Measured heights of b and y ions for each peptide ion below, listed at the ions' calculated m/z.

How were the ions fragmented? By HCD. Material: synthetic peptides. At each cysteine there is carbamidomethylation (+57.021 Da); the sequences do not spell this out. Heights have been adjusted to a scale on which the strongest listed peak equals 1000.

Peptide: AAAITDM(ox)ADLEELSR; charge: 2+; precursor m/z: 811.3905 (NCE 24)
143.081; 98 <b2>,
175.119; 51 <y1>,
214.119; 711 <b3>,
262.151; 177 <y2>,
327.203; 324 <b4>,
375.235; 116 <y3>,
428.250; 143 <b5>,
504.278; 170 <y4>,
540.255; 34 <y9++>,
543.277; 59 <b6>,
597.769; 47 <y10++>,
633.320; 176 <y5>,
648.293; 254 <y11++>,
690.313; 74 <b7>,
704.835; 421 <y12++>,
740.353; 208 <y13++>,
746.404; 133 <y6>,
761.350; 57 <b8>,
775.872; 23 <y14++>,
861.431; 246 <y7>,
876.377; 51 <b9>,
932.468; 262 <y8>,
989.461; 39 <b10>,
1079.504; 181 <y9>,
1118.503; 32 <b11>,
1194.531; 416 <y10>,
1247.546; 33 <b12>,
1295.578; 1000 <y11>,
1360.630; 18 <b13>,
1408.662; 67 <y12>,
1447.662; 6 <b14>,
1479.700; 25 <y13>

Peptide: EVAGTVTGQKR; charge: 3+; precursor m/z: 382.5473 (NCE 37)
175.119; 733 <y1>,
244.651; 40 <y4++>,
295.174; 153 <y5++>,
303.214; 193 <y2>,
344.709; 104 <y6++>,
423.743; 94 <y8++>,
488.294; 442 <y4>,
589.342; 1000 <y5>,
688.410; 304 <y6>,
846.479; 62 <y8>

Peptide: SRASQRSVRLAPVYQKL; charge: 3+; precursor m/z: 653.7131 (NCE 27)
132.102; 174 <y1>,
260.197; 570 <y2>,
704.910; 201 <b13++>,
786.442; 488 <b14++>,
850.471; 1000 <b15++>

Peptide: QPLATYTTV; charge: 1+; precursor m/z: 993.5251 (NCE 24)
226.119; 44 <b2>,
320.182; 83 <y3>,
339.203; 239 <b3>,
410.240; 328 <b4>,
483.245; 165 <y4>,
511.287; 497 <b5>,
584.293; 315 <y5>,
655.330; 216 <y6>,
674.351; 1000 <b6>,
768.414; 131 <y7>,
865.467; 133 <y8>

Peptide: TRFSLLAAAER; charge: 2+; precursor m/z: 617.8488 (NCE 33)
175.119; 977 <y1>,
258.156; 256 <b2>,
304.162; 25 <y2>,
359.716; 18 <b6++>,
375.199; 78 <y3>,
395.235; 80 <b7++>,
405.224; 24 <b3>,
430.753; 88 <b8++>,
446.236; 123 <y4>,
492.257; 25 <b4>,
517.273; 375 <y5>,
567.325; 141 <y10++>,
605.341; 94 <b5>,
630.357; 426 <y6>,
718.425; 175 <b6>,
743.441; 222 <y7>,
789.462; 264 <b7>,
830.473; 463 <y8>,
860.499; 335 <b8>,
931.536; 283 <b9>,
977.541; 1000 <y9>,
1060.579; 548 <b10>

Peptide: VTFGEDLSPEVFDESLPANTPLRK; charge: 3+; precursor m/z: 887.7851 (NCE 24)
147.113; 16 <y1>,
201.123; 311 <b2>,
303.214; 9 <y2>,
348.192; 15 <b3>,
364.724; 6 <y6++>,
405.213; 52 <b4>,
448.769; 208 <y8++>,
505.311; 19 <y9++>,
513.351; 61 <y4>,
534.256; 116 <b5>,
548.827; 19 <y10++>,
613.349; 34 <y11++>,
614.398; 30 <y5>,
649.283; 139 <b6>,
670.862; 28 <y12++>,
728.441; 34 <y6>,
744.396; 40 <y13++>,
762.367; 74 <b7>,
793.930; 40 <y14++>,
799.478; 22 <y7>,
849.399; 72 <b8>,
858.452; 27 <y15++>,
896.531; 473 <y8>,
906.978; 1000 <y16++>,
950.494; 896 <y17++>,
1007.036; 374 <y18++>,
1009.615; 33 <y9>,
1064.550; 506 <y19++>,
1075.494; 16 <b10>,
1096.647; 44 <y10>,
1129.071; 212 <y20++>,
1157.582; 778 <y21++>,
1174.563; 26 <b11>,
1225.690; 54 <y11>,
1231.116; 622 <y22++>,
1281.640; 90 <y23++>,
1321.631; 14 <b12>,
1340.717; 40 <y12>,
1487.785; 44 <y13>,
1565.701; 8 <b14>,
1586.854; 7 <y14>,
1812.949; 20 <y16>

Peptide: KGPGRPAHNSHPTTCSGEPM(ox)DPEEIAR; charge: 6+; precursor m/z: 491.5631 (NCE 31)
175.119; 490 <y1>,
186.124; 60 <b2>,
246.156; 470 <y2>,
357.693; 231 <y6++>,
359.240; 585 <y3>,
415.206; 54 <y7++>,
446.566; 147 <b13+++>,
480.248; 234 <b14+++>,
488.283; 849 <y4>,
533.592; 264 <b15+++>,
537.250; 1000 <y9++>,
562.602; 138 <b16+++>,
570.294; 722 <b11++>,
581.609; 269 <b17+++>,
617.325; 208 <y5>,
624.624; 343 <b18+++>,
669.345; 110 <b13++>,
714.378; 748 <y6>,
829.405; 223 <y7>,
871.911; 142 <b17++>,
936.432; 185 <b18++>,
976.440; 118 <y8>

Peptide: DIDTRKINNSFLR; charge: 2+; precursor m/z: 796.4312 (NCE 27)
175.119; 88 <y1>,
229.118; 14 <b2>,
288.203; 14 <y2>,
435.271; 12 <y3>,
574.338; 16 <y9++>,
601.294; 25 <b5>,
624.862; 1000 <y10++>,
652.833; 11 <b11++>,
682.376; 23 <y11++>,
738.918; 387 <y12++>,
863.473; 19 <y7>,
991.568; 35 <y8>,
1417.743; 15 <b12>